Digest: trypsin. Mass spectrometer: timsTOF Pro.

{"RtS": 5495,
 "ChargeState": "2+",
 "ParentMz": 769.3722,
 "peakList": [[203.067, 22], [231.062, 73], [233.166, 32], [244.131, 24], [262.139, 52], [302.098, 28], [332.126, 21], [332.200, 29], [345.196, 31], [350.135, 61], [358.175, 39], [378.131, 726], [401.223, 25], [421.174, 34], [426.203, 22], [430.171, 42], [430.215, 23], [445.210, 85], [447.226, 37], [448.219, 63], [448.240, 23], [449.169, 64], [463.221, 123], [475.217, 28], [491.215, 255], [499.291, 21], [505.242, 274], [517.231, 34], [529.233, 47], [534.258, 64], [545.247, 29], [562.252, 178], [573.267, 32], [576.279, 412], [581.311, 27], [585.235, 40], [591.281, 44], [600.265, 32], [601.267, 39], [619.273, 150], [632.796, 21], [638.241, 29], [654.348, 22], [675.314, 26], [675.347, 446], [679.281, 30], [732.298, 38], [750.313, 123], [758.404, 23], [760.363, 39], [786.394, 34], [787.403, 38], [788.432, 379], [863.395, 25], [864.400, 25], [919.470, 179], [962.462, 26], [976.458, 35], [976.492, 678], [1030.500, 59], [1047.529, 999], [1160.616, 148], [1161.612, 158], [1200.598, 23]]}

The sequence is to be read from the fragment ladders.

The neutral mass of the precursor (m/z 769.3722, 2+) is 1536.730 Da.

y ions read from the C-terminal end; the starting point is water plus a proton (19.018):
y2 262.139: +243.121 = a gap (could be D + K, or R + S, in either order)
y3 448.219: +186.080 = W
y4 505.242: +57.023 = G
y5 576.279: +71.037 = A
y6 675.347: +99.068 = V
y7 788.432: +113.085 = L/I
y8 919.470: +131.038 = M
y9 976.492: +57.022 = G
y10 1047.529: +71.037 = A
y11 1160.616: +113.087 = L/I
The last y ion falls 377.12 short of MH+, which corresponds to residues not identified by this step

We read the b series from the N-terminus, starting from a proton (1.007):
b2 231.062: +230.055 = possibly D + D
b3 378.131: +147.069 = F
b4 491.215: +113.084 = L/I
b5 562.252: +71.037 = A
b6 619.273: +57.021 = G
b7 750.313: +131.040 = M
b8 863.395: +113.082 = L/I
b9 962.462: +99.067 = V

So far the sequence reads [230.055 Da]FLAGMLVAGW[243.121 Da], with masses in place of the unread parts. L is written for L/I.

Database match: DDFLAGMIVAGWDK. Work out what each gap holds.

The gap of 230.055 is DD, calculated 230.054.
The gap of 243.121 is DK, calculated 243.122.
Whole peptide: calculated 1536.728 Da, measured 1536.730.

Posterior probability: 99%
Marked peaks: 262.139 is y2, 448.219 is y3, 505.242 is y4, 576.279 is y5, 675.347 is y6, 788.432 is y7, 919.470 is y8, 976.492 is y9, 1047.529 is y10, 1160.616 is y11, 654.348 is y12 2+, 231.062 is b2, 378.131 is b3, 491.215 is b4, 562.252 is b5, 619.273 is b6, 750.313 is b7, 863.395 is b8, 962.462 is b9, 244.131 is y2-H2O, 1030.500 is y10-NH3, 601.267 is b6-H2O, 732.298 is b7-H2O, 203.067 is a2, 350.135 is a3, 463.221 is a4, 534.258 is a5, 591.281 is a6, 760.363 is precursor-H2O 2+, 332.200 is int. FLA, 401.223 is int. GMIV, 430.171 is int. AGWD, 447.226 is int. DFLA, 864.400 is b8 isotope, 1161.612 is y11 isotope